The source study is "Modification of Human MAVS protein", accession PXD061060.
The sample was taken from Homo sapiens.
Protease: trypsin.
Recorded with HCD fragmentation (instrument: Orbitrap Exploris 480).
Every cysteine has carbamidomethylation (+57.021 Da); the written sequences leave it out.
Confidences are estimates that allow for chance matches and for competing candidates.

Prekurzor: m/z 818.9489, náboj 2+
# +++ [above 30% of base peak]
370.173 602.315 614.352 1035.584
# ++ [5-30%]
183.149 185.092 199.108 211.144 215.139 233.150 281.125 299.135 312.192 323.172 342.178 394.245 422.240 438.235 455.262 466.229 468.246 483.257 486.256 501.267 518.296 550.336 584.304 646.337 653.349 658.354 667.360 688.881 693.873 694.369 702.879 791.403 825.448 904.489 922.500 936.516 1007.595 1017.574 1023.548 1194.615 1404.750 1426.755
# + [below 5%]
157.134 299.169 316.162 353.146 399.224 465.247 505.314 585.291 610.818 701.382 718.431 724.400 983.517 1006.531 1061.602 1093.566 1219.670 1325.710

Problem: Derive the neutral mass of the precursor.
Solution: Result 1635.883 Da; calc: (m/z − 1.00728) × 2.

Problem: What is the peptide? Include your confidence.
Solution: LPTSSKPPGAVPSNALT (99%)

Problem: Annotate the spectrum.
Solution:
  183.149 a2
  185.092 internal PS
  199.108 internal PT
  211.144 b2
  215.139 y2-H2O
  233.150 y2
  281.125 internal PSN-H2O
  299.135 internal PSN
  299.169 internal NAL
  312.192 b3
  323.172 internal PPGA
  370.173 internal PSNA
  399.224 b4
  422.240 internal PPGAV
  468.246 b5-H2O
  483.257 internal PSNAL
  486.256 b5
  501.267 internal PTSSK
  518.296 b11²⁺
  584.304 y6-H2O
  585.291 y6-NH3
  602.315 y6
  614.352 b6
  658.354 b14-H2O²⁺
  667.360 b14²⁺
  693.873 b15-H2O²⁺
  694.369 b15-H2O²⁺ iso1
  701.382 y7
  702.879 b15²⁺
  936.516 b10
  1006.531 y11-NH3
  1007.595 a11
  1017.574 b11-H2O
  1023.548 y11
  1035.584 b11
  1219.670 b13
  1325.710 y14
  1404.750 b15
  1426.755 y15